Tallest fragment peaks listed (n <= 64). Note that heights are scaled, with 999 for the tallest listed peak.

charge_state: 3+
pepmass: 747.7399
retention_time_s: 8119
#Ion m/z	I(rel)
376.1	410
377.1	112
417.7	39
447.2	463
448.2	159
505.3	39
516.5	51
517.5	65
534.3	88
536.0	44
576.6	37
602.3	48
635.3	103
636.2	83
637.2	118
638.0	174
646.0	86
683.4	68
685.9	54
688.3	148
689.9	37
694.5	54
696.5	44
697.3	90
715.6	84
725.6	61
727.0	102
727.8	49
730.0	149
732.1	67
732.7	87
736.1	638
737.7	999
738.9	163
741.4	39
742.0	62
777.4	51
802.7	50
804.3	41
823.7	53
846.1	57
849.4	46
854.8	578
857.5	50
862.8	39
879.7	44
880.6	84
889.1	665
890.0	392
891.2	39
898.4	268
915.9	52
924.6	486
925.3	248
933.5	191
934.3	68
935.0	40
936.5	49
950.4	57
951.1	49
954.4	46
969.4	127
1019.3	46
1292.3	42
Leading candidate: (tmt)-DLAENFVTTATVDTSAK(tmt)
ID confidence: good
Elemental formula: C92[13C]8H163N21[15N]2O34
Calculated monoisotopic mass: 2240.1942 Da
Matched intensity: 54%
Backbone bonds with an ion: 6 of 16
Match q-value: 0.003
Protein match: Signal-induced proliferation-associated 1-like protein 2 (Sipa1l2, Q80TE4)
Species: Mus musculus
Measured neutral mass: 2240.198 Da
Residues the ladder does not order: D1-A10, V12-D13
Annotated peaks:
y1	376.1
y1+i	377.1
y2	447.2
y2+i	448.2
y3	534.3
y4	635.3
b11-18^2 or b11-17^2	688.3
b11^2	697.3
b12-18^2	737.7
y6	849.4
b14^2	854.8
b15-18^2	889.1
b15^2	898.4
b16-18^2	924.6
b16^2 or y7-17	933.5
y7	950.4

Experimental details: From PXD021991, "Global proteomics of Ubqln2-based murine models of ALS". Organisms in this study: Homo sapiens and Mus musculus. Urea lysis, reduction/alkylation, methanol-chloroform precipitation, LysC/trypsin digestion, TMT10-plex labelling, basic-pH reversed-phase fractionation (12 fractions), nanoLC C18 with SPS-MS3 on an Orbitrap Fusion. The sample: material: hippocampus; tmt channels: Ubqln2 knockout and wild type littermates mixed; method: TMT10-plex SPS-MS3, Orbitrap Fusion; fraction: 5. The protein sample was treated with trypsin for digestion. Fragment ions were generated by CID. The fragment scans are low resolution (about ±0.5 m/z).